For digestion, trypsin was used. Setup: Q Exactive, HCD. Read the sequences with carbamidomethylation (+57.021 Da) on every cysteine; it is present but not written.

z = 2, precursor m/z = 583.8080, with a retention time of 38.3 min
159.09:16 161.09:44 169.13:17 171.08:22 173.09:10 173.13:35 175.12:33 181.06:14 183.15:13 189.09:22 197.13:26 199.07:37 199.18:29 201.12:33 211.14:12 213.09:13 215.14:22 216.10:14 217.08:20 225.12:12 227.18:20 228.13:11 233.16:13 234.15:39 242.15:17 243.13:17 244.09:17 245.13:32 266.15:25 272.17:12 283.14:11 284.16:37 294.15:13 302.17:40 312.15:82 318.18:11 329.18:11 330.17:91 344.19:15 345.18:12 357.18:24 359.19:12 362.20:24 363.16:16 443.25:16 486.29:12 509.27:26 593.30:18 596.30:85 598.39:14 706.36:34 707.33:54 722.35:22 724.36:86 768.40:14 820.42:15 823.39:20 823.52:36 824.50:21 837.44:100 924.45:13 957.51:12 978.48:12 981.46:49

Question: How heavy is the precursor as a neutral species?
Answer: The calculation (m/z − 1.00728) × 2 returns 1165.601 Da.

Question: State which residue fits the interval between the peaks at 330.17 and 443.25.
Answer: The spacing comes out at 113.08. That corresponds to leucine or isoleucine (L/I), residue mass 113.08.

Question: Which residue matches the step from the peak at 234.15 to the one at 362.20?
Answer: The gap amounts to 128.05; the matching residue is glutamine (Q) at residue mass 128.06.

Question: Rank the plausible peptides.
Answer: [Acetyl]-SSLLQSFQSK (high, 99%)

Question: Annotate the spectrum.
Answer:
837.44: y7
330.17: b3
724.36: y6
596.30: y5
312.15: b3-H2O
707.33: y6-NH3
302.17: a3
234.15: y2
199.07: b2-H2O
173.13: SL-CO internal
706.36: y6-H2O
201.12: SL internal
199.18: LL-CO internal
509.27: y4
362.20: y3
189.09: a2
227.18: LL internal
217.08: b2
242.15: LQ internal
363.16: QSF internal
443.25: b4
820.42: y7-NH3
344.19: y3-H2O
216.10: QS internal
345.18: y3-NH3
329.18: LQS internal

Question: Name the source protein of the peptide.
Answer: Uncharacterized protein LOC104215288 (LOC104215288, A0A1U7VLY2, Nicotiana sylvestris), residues 2 to 11 (shared; other genes: 1).

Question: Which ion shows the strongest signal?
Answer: You are looking at y7 at m/z 837.44, which corresponds to the last 7 residues (LQSFQSK), charge 1+.

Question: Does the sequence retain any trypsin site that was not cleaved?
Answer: No missed cleavages.